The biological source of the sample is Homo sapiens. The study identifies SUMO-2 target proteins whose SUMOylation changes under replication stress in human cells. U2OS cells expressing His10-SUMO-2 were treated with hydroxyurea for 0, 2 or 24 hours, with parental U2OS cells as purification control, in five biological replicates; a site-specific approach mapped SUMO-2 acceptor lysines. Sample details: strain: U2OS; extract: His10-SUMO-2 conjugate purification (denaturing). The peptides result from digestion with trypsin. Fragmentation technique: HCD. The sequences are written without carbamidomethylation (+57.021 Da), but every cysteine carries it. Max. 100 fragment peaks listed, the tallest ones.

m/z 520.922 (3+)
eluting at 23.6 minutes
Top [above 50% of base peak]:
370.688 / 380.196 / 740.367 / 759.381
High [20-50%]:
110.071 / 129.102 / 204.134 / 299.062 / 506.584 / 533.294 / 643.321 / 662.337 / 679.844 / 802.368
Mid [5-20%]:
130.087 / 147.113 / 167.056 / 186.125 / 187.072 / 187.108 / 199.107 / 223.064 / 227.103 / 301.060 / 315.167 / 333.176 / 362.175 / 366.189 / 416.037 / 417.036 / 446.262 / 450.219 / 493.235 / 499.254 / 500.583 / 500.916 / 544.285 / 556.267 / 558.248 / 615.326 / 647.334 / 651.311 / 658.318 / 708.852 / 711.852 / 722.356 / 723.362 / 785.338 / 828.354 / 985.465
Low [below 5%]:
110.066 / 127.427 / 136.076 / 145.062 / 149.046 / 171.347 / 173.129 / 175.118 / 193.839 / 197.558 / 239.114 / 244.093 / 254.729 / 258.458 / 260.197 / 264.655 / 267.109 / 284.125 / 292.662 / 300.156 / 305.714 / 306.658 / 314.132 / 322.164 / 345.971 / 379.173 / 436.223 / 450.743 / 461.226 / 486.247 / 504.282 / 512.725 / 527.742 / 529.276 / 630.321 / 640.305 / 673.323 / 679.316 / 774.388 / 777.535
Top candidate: [Carbamyl]-TKRDEEPESIEGK
Probability: 99%
Alternatives: nothing close
Modifications: carbamylation on the N-terminus
Elemental formula: C63H105N19O27
Monoisotopic mass: 1559.7427 Da
Protein match: Zinc finger protein 609 (ZNF609, O15014)
Measured neutral mass: 1559.744 Da
Stretches of unproven order: K2-D4
What each peak is: 129.10 y1-H2O, 130.09 y1-NH3, 145.06 b1, 147.11 y1, 186.13 y2-H2O, 187.11 y2-NH3, 204.13 y2, 300.16 int(IEG), 315.17 y3-H2O, 333.18 y3, 380.20 y7^2, 446.26 y4, 450.22 b7^2, 529.28 int(KRDE), 533.29 y5, 544.29 b4, 558.25 b9^2, 662.34 y6, 673.32 b5, 679.32 b11^2, 708.85 y12^2, 759.38 y7, 785.34 b6-NH3, 802.37 b6